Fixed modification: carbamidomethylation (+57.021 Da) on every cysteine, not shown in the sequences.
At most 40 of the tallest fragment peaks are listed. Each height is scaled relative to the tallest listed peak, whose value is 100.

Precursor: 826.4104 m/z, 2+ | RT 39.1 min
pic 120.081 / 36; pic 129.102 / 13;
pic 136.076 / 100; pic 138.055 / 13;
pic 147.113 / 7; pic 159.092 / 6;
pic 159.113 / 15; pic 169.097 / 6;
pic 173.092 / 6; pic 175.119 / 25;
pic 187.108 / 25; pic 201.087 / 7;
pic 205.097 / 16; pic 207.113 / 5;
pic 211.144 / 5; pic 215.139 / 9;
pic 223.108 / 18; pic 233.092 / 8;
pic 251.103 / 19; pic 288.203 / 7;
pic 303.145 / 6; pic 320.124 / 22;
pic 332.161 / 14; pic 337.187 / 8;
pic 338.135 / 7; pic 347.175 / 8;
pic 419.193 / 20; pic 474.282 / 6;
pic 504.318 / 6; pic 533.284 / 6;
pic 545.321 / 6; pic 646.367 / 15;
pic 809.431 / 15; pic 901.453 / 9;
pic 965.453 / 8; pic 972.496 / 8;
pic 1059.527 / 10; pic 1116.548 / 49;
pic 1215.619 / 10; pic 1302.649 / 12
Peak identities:
175.12: y1 +R
288.20: y2 +I
474.28: y3 +W
545.32: y4 +A
646.37: y5 +T
809.43: y6 +Y
972.50: y7 +Y
1059.53: y8 +S
1116.55: y9 +G
1215.62: y10 +V
1302.65: y11 +S
187.11: b2 +VS
169.10: b2-H2O
332.16: b3-H2O
419.19: b4-H2O
159.11: a2
173.09: int. TA
223.11: int. SY-CO
233.09: int. SY-H2O
251.10: int. SY
320.12: int. SYS-H2O
338.14: int. SYS
136.08: imm Y
159.09: imm W
Proposed sequence: VSYSVGSYYTAWIR
Match probability: 99%
Modified residues: none
Formula: C78H110N18O22
Calculated monoisotopic mass: 1650.8042 Da
Error: +1.2 ppm
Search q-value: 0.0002
Measured neutral mass: 1650.806 Da

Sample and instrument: Sample conditions: organism: Vibrio anguillarum. Peptides were produced with trypsin as the protease. Peptides were fragmented with HCD and the spectra were recorded on Q Exactive.